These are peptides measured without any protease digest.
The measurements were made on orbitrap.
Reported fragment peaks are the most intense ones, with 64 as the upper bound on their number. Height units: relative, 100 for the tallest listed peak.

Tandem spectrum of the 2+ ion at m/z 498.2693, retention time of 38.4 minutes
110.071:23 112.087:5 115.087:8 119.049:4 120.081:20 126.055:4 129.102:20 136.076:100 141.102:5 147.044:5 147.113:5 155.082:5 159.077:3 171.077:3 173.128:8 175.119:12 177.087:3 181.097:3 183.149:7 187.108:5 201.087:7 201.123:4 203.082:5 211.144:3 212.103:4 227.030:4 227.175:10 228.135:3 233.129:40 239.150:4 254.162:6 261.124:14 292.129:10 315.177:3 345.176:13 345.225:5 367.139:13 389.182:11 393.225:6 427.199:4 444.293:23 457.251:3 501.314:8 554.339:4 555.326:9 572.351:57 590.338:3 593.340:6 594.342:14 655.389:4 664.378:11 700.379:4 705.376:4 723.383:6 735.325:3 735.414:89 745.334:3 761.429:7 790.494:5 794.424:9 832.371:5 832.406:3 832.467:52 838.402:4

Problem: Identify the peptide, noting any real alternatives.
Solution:
  YPYQVVRA - confident, 99%

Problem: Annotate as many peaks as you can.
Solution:
- Imm-R-NH3, 112.087
- Imm-Y, 136.076
- internal QV, 228.135
- a2, 233.129
- b2, 261.124
- internal YQ, 292.129
- y3, 345.225
- internal PYQ, 389.182
- y4, 444.293
- y5-NH3, 555.326
- y5, 572.351
- y6, 735.414
- y7, 832.467

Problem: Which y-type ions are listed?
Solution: y3, y4, y5, y6 and y7.

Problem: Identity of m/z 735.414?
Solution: The peak at m/z 735.414 is assigned to y6, which represents the last 6 residues (YQVVRA), charge 1+.

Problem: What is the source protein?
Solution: Solute carrier family 25 member 32 (SLC25A32, Q9H2D1), residues 243 to 250.

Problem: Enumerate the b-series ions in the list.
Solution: b2.